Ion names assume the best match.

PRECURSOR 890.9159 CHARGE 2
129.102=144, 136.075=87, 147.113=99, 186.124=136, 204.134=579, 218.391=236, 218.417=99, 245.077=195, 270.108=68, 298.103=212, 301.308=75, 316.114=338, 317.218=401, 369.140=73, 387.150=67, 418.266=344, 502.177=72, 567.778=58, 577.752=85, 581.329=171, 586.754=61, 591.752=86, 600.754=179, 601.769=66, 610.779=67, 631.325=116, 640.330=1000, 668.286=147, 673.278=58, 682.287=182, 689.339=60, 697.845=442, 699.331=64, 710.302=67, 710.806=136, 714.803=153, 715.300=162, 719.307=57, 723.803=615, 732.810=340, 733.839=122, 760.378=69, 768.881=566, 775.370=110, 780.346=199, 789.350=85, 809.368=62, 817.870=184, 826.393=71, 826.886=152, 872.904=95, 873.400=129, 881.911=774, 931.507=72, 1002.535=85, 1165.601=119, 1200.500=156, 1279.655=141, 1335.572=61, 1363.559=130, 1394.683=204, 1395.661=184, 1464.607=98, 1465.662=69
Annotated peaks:
y1: 147.11
y2: 204.13
y3: 317.22
y4: 418.27
y5: 581.33
y8: 931.51
y9: 1002.54
y10: 1165.60
y11: 1279.66
y11 2+: 640.33
y12: 1394.68
y12 2+: 697.85
y14 2+: 768.88
y15 2+: 826.39
b2: 245.08
b3: 316.11
b4: 387.15
b5: 502.18
b11: 1200.50
b11 2+: 600.75
b12: 1363.56
b12 2+: 682.29
b13: 1464.61
b13 2+: 732.81
b14 2+: 789.35
b15 2+: 817.87
y1-H2O: 129.10
y2-H2O: 186.12
y11-H2O 2+: 631.33
b3-H2O: 298.10
b4-H2O: 369.14
b11-H2O 2+: 591.75
b12-H2O 2+: 673.28
b13-H2O 2+: 723.80
b14-H2O 2+: 780.35
a12: 1335.57
precursor-H2O 2+: 881.91
Y immonium: 136.08
Match: EDAAN(deam)NYARGHYTIGK
Reliability: near certain, 99%
Modified residues: deamidation on N5; Elemental formula: C76H113N23O27; Calculated mass: 1779.8176 Da; Precursor mass error: -0.2 ppm; Neutral mass: 1779.817 Da

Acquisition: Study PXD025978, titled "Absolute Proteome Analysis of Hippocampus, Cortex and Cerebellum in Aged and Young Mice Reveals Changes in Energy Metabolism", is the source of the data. Taxonomy: Mus musculus. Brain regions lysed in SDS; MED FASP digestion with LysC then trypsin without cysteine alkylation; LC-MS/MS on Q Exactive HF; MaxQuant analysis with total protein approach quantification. Recorded for this sample: strain: C57BL/10J; extract: SDS lysate, MED FASP LysC and trypsin digest. The digest was prepared with trypsin. Fragmentation was carried out by HCD, with Q Exactive HF as the instrument.